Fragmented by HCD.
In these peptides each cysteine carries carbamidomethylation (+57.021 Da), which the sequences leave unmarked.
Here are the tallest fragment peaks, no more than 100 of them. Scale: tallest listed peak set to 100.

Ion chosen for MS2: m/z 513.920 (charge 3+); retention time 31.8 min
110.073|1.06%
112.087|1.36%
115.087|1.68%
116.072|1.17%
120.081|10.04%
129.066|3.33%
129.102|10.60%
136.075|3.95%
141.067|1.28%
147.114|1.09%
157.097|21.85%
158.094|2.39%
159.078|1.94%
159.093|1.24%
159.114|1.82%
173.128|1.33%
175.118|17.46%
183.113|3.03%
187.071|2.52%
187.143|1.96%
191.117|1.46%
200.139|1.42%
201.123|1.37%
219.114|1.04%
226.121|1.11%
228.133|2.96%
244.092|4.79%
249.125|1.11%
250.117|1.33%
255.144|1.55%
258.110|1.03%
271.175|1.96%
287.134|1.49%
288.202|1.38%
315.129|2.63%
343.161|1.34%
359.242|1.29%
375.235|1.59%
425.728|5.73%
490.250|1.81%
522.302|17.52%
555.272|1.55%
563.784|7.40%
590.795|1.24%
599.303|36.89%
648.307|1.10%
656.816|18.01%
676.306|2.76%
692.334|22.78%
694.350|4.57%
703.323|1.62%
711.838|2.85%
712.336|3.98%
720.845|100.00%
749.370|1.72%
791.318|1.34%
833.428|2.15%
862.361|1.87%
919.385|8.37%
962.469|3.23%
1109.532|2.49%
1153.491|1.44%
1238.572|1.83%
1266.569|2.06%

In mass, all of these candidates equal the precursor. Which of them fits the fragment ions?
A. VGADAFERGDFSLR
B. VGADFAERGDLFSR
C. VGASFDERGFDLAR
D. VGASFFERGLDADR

Select A (VGADAFERGDFSLR). Matches among the b and y ions: 15 for A, 12 for B, 7 for C and 6 for D.

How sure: 0.90
Interpreted peaks: {"y13^2": 720.845, "y10^2": 599.303, "y12^2": 692.334, "b2": 157.097, "y11^2": 656.816, "y4": 522.302, "y1": 175.118, "a2": 129.102, "imm. F": 120.081, "y9^2": 563.784, "y7^2": 425.728, "int(GAD)": 244.092, "y6": 694.350, "y13-NH3^2": 712.336, "int(GA)": 129.066, "y8-NH3": 962.469, "int(SL-H2O)": 183.113, "b3": 228.133, "y13-H2O^2": 711.838, "int(GADA)": 315.129, "int(AD)": 187.071, "y9-NH3": 1109.532, "y1-NH3": 158.094, "y7-NH3": 833.428, "y2-NH3": 271.175, "y8^2": 490.250, "y3": 375.235, "y9-NH3^2": 555.272, "int(AF-CO)": 191.117, "a3": 200.139, "y2": 288.202, "int(SL)": 201.123, "imm. R-NH3": 112.087, "b4": 343.161, "int(SL-CO)": 173.128, "y10-NH3^2": 590.795, "y11-NH3^2": 648.307, "int(AF)": 219.114, "int(ADA)": 258.110}